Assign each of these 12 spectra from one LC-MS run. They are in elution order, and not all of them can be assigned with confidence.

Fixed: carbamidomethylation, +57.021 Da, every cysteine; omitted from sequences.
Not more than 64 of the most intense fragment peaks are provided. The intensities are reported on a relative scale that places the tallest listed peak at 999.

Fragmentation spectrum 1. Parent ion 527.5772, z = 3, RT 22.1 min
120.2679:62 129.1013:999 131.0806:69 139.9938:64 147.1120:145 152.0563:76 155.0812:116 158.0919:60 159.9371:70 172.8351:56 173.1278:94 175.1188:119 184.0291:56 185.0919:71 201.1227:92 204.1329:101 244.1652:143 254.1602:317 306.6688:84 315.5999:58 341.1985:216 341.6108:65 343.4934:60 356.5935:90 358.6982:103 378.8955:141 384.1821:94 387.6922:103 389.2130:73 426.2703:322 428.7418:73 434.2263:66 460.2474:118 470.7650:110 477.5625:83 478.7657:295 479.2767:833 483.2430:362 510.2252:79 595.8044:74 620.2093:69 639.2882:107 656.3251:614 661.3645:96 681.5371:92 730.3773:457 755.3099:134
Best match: RPSVGSQS[Phospho]NQAGQGK
Certainty: uncertain, 45%
Next best: RPSVGS[Phospho]QSNQAGQGK, outside chance, 30%; RPS[Phospho]VGSQSNQAGQGK, outside chance, 15%
The doubt is over which residue is modified.
Identified fragments (best match): 129.1013 y1-H2O | 147.1120 y1 | 204.1329 y2 | 254.1602 b2 | 389.2130 y4 | 460.2474 y5

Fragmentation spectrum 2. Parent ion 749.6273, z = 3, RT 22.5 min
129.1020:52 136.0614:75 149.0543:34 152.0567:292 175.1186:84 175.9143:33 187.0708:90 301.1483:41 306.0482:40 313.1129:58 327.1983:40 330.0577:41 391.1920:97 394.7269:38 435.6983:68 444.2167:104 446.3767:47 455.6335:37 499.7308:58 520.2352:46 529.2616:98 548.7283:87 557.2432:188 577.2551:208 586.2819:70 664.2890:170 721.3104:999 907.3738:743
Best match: KGDVEGSQS[Phospho]QDEGEGSGESER
Certainty: uncertain, 55%
Next best: KGDVEGS[Phospho]QSQDEGEGSGESER, uncertain, 40%
The doubt is over which residue is modified.
Identified fragments (best match): 175.1186 y1 | 187.0708 int EG | 301.1483 b3 | 391.1920 y3 | 435.6983 b9-H3PO4++ | 499.7308 b10-H3PO4++ | 520.2352 y4 | 529.2616 b5 | 557.2432 b11-H3PO4++ | 577.2551 y5 | 586.2819 b6 | 664.2890 y6 | 721.3104 y7 | 907.3738 y9

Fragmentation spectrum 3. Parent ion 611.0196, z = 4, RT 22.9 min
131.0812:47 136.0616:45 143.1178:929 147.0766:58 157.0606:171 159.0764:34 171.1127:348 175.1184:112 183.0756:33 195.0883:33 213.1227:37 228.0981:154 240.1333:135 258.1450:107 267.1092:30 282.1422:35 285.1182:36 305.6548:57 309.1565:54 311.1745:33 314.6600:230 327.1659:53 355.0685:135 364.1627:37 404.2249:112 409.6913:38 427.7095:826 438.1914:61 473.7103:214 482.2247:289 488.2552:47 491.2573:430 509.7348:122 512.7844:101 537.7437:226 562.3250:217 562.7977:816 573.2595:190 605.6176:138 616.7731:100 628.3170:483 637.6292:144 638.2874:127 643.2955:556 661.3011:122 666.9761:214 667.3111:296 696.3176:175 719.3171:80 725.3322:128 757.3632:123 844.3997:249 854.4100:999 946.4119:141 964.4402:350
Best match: GLSSAGGGS[Phospho]PHREDAQPEHSASAR
Certainty: probable, 85%
Order not shown by the fragments: G1-L2, S4-S9, P10-Q16, A21-A23
Identified fragments: 131.0812 int SA-CO | 143.1178 a2 | 159.0764 int SA | 171.1127 b2 | 175.1184 y1 | 240.1333 b3-H2O | 258.1450 b3 | 267.1092 int EH | 305.6548 y6-H2O++ | 314.6600 y6++ | 327.1659 b4-H2O | 364.1627 int PEH | 404.2249 y4 | 427.7095 y8++ | 491.2573 y5 | 628.3170 y6 | 757.3632 y7 | 844.3997 y15++ | 854.4100 y8

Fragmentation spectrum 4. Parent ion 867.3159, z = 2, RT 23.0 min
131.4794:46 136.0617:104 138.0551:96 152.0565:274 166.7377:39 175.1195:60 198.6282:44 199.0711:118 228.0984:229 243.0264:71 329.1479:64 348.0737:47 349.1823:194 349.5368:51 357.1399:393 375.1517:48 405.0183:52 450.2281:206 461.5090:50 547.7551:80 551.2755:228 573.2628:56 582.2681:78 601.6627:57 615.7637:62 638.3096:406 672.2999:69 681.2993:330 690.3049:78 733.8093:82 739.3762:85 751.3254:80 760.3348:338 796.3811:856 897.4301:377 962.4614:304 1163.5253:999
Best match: TGSES[Phospho]S[Phospho]QTGTSTTSSR
Certainty: uncertain, 45%
Next best: TGS[Phospho]ESS[Phospho]QTGTSTTSSR, outside chance, 30%; TGS[Phospho]ES[Phospho]SQTGTSTTSSR, outside chance, 10%; T[Phospho]GSESS[Phospho]QTGTSTTSSR, outside chance, 5%
The doubt is over which residue is modified.
Identified fragments (best match): 175.1195 y1 | 228.0984 b3-H2O | 349.1823 y3 | 357.1399 b4-H2O | 375.1517 b4 | 450.2281 y4 | 547.7551 y11-H3PO4++ | 551.2755 y5 | 638.3096 y6 | 796.3811 y8 | 897.4301 y9

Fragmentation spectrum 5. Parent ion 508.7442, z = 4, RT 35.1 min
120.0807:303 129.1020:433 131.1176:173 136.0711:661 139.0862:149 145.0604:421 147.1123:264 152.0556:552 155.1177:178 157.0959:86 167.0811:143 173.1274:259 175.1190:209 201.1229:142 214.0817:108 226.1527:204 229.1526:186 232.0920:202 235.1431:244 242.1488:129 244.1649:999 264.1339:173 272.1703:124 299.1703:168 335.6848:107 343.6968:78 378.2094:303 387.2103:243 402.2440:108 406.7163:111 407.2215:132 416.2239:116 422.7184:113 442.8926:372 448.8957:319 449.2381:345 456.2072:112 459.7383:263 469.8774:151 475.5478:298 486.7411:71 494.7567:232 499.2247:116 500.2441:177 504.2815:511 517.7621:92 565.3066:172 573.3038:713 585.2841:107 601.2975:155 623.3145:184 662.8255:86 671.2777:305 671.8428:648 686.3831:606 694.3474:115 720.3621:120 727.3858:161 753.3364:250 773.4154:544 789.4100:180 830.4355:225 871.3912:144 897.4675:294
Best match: IQPSS[Phospho]PPPNHPNNHLFR
Certainty: favoured, 70%
Next best: IQPS[Phospho]SPPPNHPNNHLFR, outside chance, 30%
The doubt is over which residue is modified.
Identified fragments (best match): 120.0807 imm(F) | 175.1190 y1 | 242.1488 b2 | 343.6968 y5++ | 449.2381 y7++ | 517.7621 y8++ | 623.3145 y10++ | 671.8428 y11++ | 686.3831 y5 | 720.3621 y12++ | 897.4675 y7

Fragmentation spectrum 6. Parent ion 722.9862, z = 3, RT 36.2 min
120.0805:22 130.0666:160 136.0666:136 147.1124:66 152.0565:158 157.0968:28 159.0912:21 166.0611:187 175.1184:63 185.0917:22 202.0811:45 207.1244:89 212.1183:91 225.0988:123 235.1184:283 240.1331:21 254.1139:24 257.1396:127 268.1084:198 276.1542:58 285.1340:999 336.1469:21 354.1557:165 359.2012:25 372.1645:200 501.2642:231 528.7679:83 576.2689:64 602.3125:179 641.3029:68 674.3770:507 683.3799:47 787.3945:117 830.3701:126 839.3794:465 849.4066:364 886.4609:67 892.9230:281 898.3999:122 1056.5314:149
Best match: FHSPSTTWS[Phospho]PNKDTPQEK
Certainty: favoured, 75%
Next best: FHSPSTT[Phospho]WSPNKDTPQEK, outside chance, 5%
The doubt is over which residue is modified.
Identified fragments (best match): 120.0805 imm(F) | 130.0666 y2-NH3++ | 147.1124 y1 | 157.0968 int SP-CO | 159.0912 imm(W) | 185.0917 int SP | 225.0988 int HS | 257.1396 a2 | 276.1542 y2 | 285.1340 b2 | 354.1557 b3-H2O | 372.1645 b3 | 501.2642 y4 | 528.7679 y9++ | 602.3125 y5 | 849.4066 y15-H3PO4++ | 892.9230 y16-H3PO4++ | 898.3999 y15++ | 1056.5314 y9

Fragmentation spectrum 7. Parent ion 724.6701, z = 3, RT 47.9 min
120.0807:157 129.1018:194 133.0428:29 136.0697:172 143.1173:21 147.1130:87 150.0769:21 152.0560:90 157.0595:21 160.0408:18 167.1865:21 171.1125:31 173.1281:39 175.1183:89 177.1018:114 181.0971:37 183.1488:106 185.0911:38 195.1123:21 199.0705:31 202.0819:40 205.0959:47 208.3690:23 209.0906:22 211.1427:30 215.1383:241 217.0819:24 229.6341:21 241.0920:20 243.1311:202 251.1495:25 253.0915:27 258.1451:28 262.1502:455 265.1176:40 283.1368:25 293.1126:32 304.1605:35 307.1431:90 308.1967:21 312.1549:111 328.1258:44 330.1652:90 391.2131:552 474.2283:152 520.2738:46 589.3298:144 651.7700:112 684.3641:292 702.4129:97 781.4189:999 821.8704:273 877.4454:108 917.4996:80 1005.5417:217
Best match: SPT[Phospho]PPSSAGLGSNSAPPIPDSR
Certainty: outside chance, 25%
Next best: SPTPPSSAGLGSNS[Phospho]APPIPDSR, outside chance, 20%; SPTPPSSAGLGS[Phospho]NSAPPIPDSR, outside chance, 10%; SPTPPSS[Phospho]AGLGSNSAPPIPDSR, outside chance, 10%
The doubt is over which residue is modified.
Identified fragments (best match): 143.1173 int GL-CO | 171.1125 int GL | 175.1183 y1 | 183.1488 int PI-CO | 185.0911 b2 | 195.1123 int PP | 202.0819 int SN | 211.1427 int PI | 258.1451 int LGS | 262.1502 y2 | 308.1967 int PPI | 391.2131 y7++ | 474.2283 y4 | 520.2738 int PPIPD | 684.3641 y6 | 781.4189 y7 | 877.4454 b10-H3PO4

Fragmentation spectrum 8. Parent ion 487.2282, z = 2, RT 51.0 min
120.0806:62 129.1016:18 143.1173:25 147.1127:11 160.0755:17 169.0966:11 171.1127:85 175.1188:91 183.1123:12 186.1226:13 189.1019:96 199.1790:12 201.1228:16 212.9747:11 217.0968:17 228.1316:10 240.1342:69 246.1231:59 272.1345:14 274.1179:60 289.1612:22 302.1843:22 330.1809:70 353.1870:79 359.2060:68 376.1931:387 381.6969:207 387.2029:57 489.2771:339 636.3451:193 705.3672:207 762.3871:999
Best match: IGS[Phospho]FLSNR
Certainty: secure, 99%
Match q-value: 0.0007
Order not shown by the fragments: I1-G2
Identified fragments: 120.0806 imm(F) | 143.1173 a2 | 171.1127 b2 | 175.1188 y1 | 183.1123 int LS-H2O | 201.1228 int LS | 240.1342 b3-H3PO4 | 272.1345 y2-NH3 | 289.1612 y2 | 353.1870 y6-H3PO4++ | 376.1931 y3 | 381.6969 y7-H3PO4++ | 387.2029 b4-H3PO4 | 489.2771 y4 | 636.3451 y5 | 705.3672 y6-H3PO4 | 762.3871 y7-H3PO4

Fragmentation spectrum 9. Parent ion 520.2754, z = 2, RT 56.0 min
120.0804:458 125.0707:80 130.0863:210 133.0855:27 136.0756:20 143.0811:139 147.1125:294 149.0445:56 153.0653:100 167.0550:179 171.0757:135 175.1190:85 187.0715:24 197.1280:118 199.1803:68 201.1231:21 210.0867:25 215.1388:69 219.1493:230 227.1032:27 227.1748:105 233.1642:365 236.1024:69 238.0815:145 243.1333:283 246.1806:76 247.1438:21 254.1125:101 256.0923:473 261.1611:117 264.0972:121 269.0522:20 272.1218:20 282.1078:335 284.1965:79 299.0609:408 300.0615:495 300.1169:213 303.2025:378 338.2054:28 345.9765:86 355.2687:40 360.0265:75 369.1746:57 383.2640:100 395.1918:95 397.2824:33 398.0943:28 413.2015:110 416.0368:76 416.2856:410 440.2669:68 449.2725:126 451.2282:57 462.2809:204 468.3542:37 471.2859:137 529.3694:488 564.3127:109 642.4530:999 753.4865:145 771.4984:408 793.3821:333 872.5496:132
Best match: S[Phospho]TELLLGVK
Certainty: probable, 95%
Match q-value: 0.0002
Order not shown by the fragments: none
Identified fragments: 130.0863 y1-NH3 | 147.1125 y1 | 171.0757 b2-H3PO4 | 246.1806 y2 | 269.0522 b2 | 284.1965 int LLG | 300.1169 b3-H3PO4 | 303.2025 y3 | 383.2640 int LLGV | 397.2824 int LLLG | 398.0943 b3 | 413.2015 b4-H3PO4 | 416.2856 y4 | 471.2859 prec-H3PO4++ | 529.3694 y5 | 642.4530 y6 | 753.4865 y7-H2O | 771.4984 y7 | 872.5496 y8

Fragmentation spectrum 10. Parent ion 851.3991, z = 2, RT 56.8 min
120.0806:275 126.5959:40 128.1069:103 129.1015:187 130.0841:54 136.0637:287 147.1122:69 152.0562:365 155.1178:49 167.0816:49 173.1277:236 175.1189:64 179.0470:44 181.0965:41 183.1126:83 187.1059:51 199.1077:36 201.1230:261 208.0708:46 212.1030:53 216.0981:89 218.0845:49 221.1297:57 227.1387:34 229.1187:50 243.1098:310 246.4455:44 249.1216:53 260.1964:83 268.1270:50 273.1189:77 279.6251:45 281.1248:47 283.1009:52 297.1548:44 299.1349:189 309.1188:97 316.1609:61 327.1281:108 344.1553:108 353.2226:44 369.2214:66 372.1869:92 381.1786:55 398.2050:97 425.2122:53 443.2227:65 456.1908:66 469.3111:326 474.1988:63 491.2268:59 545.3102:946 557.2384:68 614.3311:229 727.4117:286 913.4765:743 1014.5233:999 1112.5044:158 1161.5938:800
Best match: VTNGAFTGEIS[Phospho]PGMIK
Certainty: secure, 99%
Order not shown by the fragments: V1-T2, N3-G4, T7-S11, P12-M14
Identified fragments: 120.0806 imm(F) | 129.1015 y1-H2O | 130.0841 y1-NH3 | 147.1122 y1 | 173.1277 a2 | 183.1126 b2-H2O | 201.1230 b2 | 216.0981 int TN | 221.1297 int FT-CO | 243.1098 int NGA | 249.1216 int FT | 260.1964 y2 | 273.1189 int TNG | 297.1548 b3-H2O | 344.1553 int TNGA | 372.1869 b4 | 425.2122 b5-H2O | 443.2227 b5 | 545.3102 y5 | 614.3311 y6-H3PO4 | 727.4117 y7-H3PO4 | 913.4765 y9-H3PO4 | 1014.5233 y10-H3PO4 | 1112.5044 y10 | 1161.5938 y11-H3PO4

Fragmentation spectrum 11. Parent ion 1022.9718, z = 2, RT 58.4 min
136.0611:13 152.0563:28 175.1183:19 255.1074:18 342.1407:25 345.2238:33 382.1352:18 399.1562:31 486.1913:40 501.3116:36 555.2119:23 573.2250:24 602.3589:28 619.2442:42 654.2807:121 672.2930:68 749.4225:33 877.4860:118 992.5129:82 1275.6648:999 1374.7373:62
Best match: GSGS[Phospho]QSSVPSVDQFTGVGIR
Certainty: outside chance, 35%
Next best: GSGSQS[Phospho]SVPSVDQFTGVGIR, outside chance, 30%; GS[Phospho]GSQSSVPSVDQFTGVGIR, outside chance, 20%; GSGSQSS[Phospho]VPSVDQFTGVGIR, outside chance, 10%
The doubt is over which residue is modified.
Identified fragments (best match): 175.1183 y1 | 345.2238 y3 | 399.1562 b5-H3PO4 | 486.1913 b6-H3PO4 | 501.3116 y5 | 573.2250 b7-H3PO4 | 602.3589 y6 | 672.2930 b8-H3PO4 | 749.4225 y7 | 877.4860 y8 | 992.5129 y9 | 1275.6648 y12 | 1374.7373 y13

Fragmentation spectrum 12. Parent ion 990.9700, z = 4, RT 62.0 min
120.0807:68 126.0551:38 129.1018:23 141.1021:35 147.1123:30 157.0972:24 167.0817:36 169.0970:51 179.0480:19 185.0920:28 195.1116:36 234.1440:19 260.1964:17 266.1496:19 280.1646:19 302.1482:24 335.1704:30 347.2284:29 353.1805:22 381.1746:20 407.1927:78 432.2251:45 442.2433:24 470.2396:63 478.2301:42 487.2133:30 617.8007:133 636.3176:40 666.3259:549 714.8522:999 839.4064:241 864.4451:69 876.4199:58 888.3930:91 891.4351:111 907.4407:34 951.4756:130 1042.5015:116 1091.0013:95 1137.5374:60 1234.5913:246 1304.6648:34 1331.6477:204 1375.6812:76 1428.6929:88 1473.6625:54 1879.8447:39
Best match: SLS[Phospho]PILPGRHS[Phospho]PAPPPDPGFPAPSPPPADSPSEGFSLK
Certainty: favoured, 70%
Next best: S[Phospho]LSPILPGRHS[Phospho]PAPPPDPGFPAPSPPPADSPSEGFSLK, outside chance, 15%
The doubt is over which residue is modified.
Identified fragments (best match): 120.0807 imm(F) | 129.1018 y1-H2O | 141.1021 int PA-CO | 147.1123 y1 | 157.0972 int PS-CO | 167.0817 int PS-H2O | 169.0970 int PA | 185.0920 int PS | 195.1116 int PP | 260.1964 y2 | 266.1496 int PAP | 302.1482 int PGF | 347.2284 y3 | 353.1805 int PAPS | 381.1746 int PPAD | 407.1927 int PPPD | 470.2396 int PGFPA | 478.2301 int PPPAD | 617.8007 y12++ | 666.3259 y13++ | 714.8522 y14++ | 864.4451 y8 | 891.4351 b17-H3PO4++ | 951.4756 y9 | 1091.0013 b20++ | 1137.5374 y11 | 1234.5913 y12 | 1331.6477 y13 | 1375.6812 b13-H3PO4 | 1428.6929 y14 | 1473.6625 b13 | 1879.8447 b17

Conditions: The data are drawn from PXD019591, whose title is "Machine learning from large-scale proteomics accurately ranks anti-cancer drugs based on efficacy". The sample under study is from Homo sapiens. Proteomic and phosphoproteomic profiling of a panel of AML, esophageal and hepatocellular carcinoma cell lines, each grown in three independent cultures, to train a machine learning model that ranks anti-cancer drugs by efficacy. Runs are basal profiles without drug treatment. The protein sample was treated with trypsin for digestion. Instrument | Q Exactive Plus.